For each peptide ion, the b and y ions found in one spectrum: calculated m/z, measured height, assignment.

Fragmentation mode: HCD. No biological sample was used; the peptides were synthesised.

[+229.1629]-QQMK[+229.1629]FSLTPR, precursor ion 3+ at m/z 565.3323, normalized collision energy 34
120.081;60 "F immonium"
175.119;310 "y(1)"
272.172;210 "y(2)"
358.229;1000 "b(1)"
373.219;60 "y(3)"
486.287;170 "b(2)"
487.797;370 "b(4)++"
539.335;190 "y(7)++"
561.331;340 "b(5)++"
573.336;120 "y(5)"
604.847;660 "b(6)++"
617.328;50 "b(3)"
661.389;520 "b(7)++"
668.884;590 "y(9)++"
711.913;750 "b(8)++"
720.404;110 "y(6)"
760.439;280 "b(9)++"

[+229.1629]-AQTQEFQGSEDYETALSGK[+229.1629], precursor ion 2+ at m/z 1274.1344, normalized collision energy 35
301.207;470 "b(1)"
376.276;320 "y(1)"
429.266;560 "b(2)"
433.297;540 "y(2)"
520.329;1000 "y(3)"
530.314;290 "b(3)"
633.413;410 "y(4)"
658.372;500 "b(4)"
704.450;370 "y(5)"
787.415;940 "b(5)"
805.498;480 "y(6)"
934.483;600 "b(6)"
1062.542;500 "b(7)"
1097.604;650 "y(8)"
1119.563;190 "b(8)"
1206.595;110 "b(9)"
1212.631;270 "y(9)"
1335.638;210 "b(10)"
1341.674;160 "y(10)"
1428.706;190 "y(11)"
1450.665;550 "b(11)"
1485.727;510 "y(12)"
1613.786;120 "y(13)"
1742.771;170 "b(13)"
1760.854;150 "y(14)"

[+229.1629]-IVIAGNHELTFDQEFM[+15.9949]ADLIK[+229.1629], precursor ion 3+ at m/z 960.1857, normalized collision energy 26
343.254;120 "b(1)"
376.276;990 "y(1)"
442.323;80 "b(2)"
467.787;140 "b(7)++"
489.360;430 "y(2)"
532.309;890 "b(8)++"
555.407;100 "b(3)"
588.851;740 "b(9)++"
602.444;300 "y(3)"
639.374;640 "b(10)++"
712.909;160 "b(11)++"
717.471;370 "y(4)"
770.422;970 "b(12)++"
788.508;450 "y(5)"
797.508;100 "b(6)"
834.451;500 "b(13)++"
898.973;1000 "b(14)++"
934.567;140 "b(7)"
935.543;380 "y(6)"
972.507;490 "b(15)++"
972.995;380 "y(14)++"
1046.025;270 "b(16)++"
1063.610;80 "b(8)"
1081.543;200 "b(17)++"
1139.057;270 "b(18)++"
1195.599;210 "b(19)++"
1211.654;160 "y(8)"
1252.141;180 "b(20)++"
1339.713;150 "y(9)"
1454.740;120 "y(10)"

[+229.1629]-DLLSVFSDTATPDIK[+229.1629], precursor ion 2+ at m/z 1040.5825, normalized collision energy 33
345.197;350 "b(1)"
376.276;540 "y(1)"
458.281;430 "b(2)"
489.360;1000 "y(2)"
571.365;580 "b(3)"
658.397;530 "b(4)"
701.440;860 "y(4)"
757.466;450 "b(5)"
802.487;260 "y(5)"
873.524;180 "y(6)"
904.534;330 "b(6)"
974.572;330 "y(7)"
991.566;120 "b(7)"
1089.599;70 "y(8)"
1106.593;300 "b(8)"
1176.631;230 "y(9)"
1207.641;110 "b(9)"
1278.678;140 "b(10)"
1323.699;230 "y(10)"
1379.726;130 "b(11)"
1422.768;70 "y(11)"
1509.800;110 "y(12)"
1591.805;90 "b(13)"

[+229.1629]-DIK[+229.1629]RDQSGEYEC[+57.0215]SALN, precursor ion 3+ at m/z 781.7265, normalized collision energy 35
133.061;183 "y(1)"
246.145;118 "y(2)"
345.197;323 "b(1)"
408.273;22 "b(3)++"
458.281;22 "b(2)"
486.324;65 "b(4)++"
543.837;624 "b(5)++"
607.867;107 "b(6)++"
651.383;86 "b(7)++"
679.893;107 "b(8)++"
744.415;796 "b(9)++"
825.946;344 "b(10)++"
890.468;1000 "b(11)++"
970.483;247 "b(12)++"
999.991;451 "y(15)++"
1013.999;333 "b(13)++"
1049.517;258 "b(14)++"
1086.667;43 "b(5)"
1487.822;22 "b(9)"

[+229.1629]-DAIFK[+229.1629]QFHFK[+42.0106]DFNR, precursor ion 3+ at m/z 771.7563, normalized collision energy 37
175.119;480 "y(1)"
289.162;100 "y(2)"
345.197;490 "b(1)"
416.234;510 "b(2)"
436.230;1000 "y(3)"
517.326;260 "b(5)++"
529.318;380 "b(3)"
551.257;110 "y(4)"
581.355;550 "b(6)++"
654.889;350 "b(7)++"
676.387;120 "b(4)"
721.363;160 "y(5)"
723.419;340 "b(8)++"
819.441;120 "y(10)++"
868.431;390 "y(6)"
892.975;130 "y(11)++"
939.519;190 "b(11)++"
1005.490;210 "y(7)"
1070.075;110 "b(13)++"
1152.558;130 "y(8)"

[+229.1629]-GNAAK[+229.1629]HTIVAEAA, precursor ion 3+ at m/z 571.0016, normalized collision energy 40
161.092;136 "y(2)"
401.235;34 "b(2)"
450.787;1000 "b(5)++"
472.272;125 "b(3)"
519.316;466 "b(6)++"
543.309;45 "b(4)"
569.840;409 "b(7)++"
626.382;273 "b(8)++"
675.917;159 "b(9)++"
711.435;80 "b(10)++"
775.956;23 "b(11)++"

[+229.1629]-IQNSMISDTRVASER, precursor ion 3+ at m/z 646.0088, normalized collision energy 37
175.119;217 "y(1)"
343.254;72 "b(1)"
359.204;14 "y(6)++"
391.194;14 "y(3)"
409.728;1000 "y(7)++"
462.231;43 "y(4)"
471.313;58 "b(2)"
561.299;72 "y(5)"
585.356;58 "b(3)"
672.388;116 "b(4)"
688.364;14 "b(10)++"
733.357;14 "y(13)++"
797.386;43 "y(14)++"
803.428;101 "b(5)"
818.448;29 "y(7)"
881.454;58 "b(14)++"
916.512;29 "b(6)"
1118.571;116 "b(8)"

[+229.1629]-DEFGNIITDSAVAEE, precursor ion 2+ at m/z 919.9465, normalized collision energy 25
148.060;152 "y(1)"
277.103;217 "y(2)"
348.140;369 "y(3)"
447.209;217 "y(4)"
518.246;43 "y(5)"
605.278;43 "y(6)"
621.308;65 "b(3)"
678.330;43 "b(4)"
792.373;239 "b(5)"
821.352;65 "y(8)"
905.457;891 "b(6)"
934.436;22 "y(9)"
1018.541;1000 "b(7)"
1119.588;196 "b(8)"
1234.615;130 "b(9)"
1321.647;65 "b(10)"
1392.684;261 "b(11)"
1491.753;196 "b(12)"
1562.790;65 "b(13)"